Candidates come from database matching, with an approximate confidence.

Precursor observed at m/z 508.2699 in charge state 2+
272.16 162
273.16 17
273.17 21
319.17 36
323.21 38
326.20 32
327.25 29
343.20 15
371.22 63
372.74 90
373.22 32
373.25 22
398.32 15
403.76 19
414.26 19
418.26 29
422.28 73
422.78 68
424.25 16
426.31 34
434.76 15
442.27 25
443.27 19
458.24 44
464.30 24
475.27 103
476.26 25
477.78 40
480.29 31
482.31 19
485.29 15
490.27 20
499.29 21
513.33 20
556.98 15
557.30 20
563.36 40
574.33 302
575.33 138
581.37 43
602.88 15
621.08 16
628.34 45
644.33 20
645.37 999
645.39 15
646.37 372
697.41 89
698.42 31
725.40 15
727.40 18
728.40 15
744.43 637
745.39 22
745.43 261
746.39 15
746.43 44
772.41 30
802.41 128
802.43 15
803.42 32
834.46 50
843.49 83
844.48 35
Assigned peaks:
319.17 → y2
475.27 → y3
574.33 → y4
645.37 → y5
323.21 → y5++
744.43 → y6
372.74 → y6++
843.49 → y7
422.28 → y7++
272.16 → b3
371.22 → b4
442.27 → b5
697.41 → b7
834.46 → b8
458.24 → y3-NH3
557.30 → y4-NH3
628.34 → y5-NH3
499.29 → parent-H2O++
476.26 → y3 iso1
575.33 → y4 iso1
698.42 → b7 iso1
745.39 → y6 iso1
844.48 → y7 iso1
Suggested sequence: GDVVAVRHY (near certain)
Modifications: none
Theoretical neutral mass: 1014.5247 Da
Matched intensity: 65%
Bond coverage: 7 of 8
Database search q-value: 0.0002
Taxon: Homo sapiens
Observed mass: 1014.525 Da
Residues whose order the peaks leave open: G1-D2

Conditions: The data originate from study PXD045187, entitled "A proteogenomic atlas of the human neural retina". Biological source: Homo sapiens. Sample details: material: neural retina; clinical group: healthy (no visual impairment). Digest: chymotrypsin. Instrument for these spectra: timsTOF Pro 2. Fragment masses are of low resolution, good to about 0.5 m/z.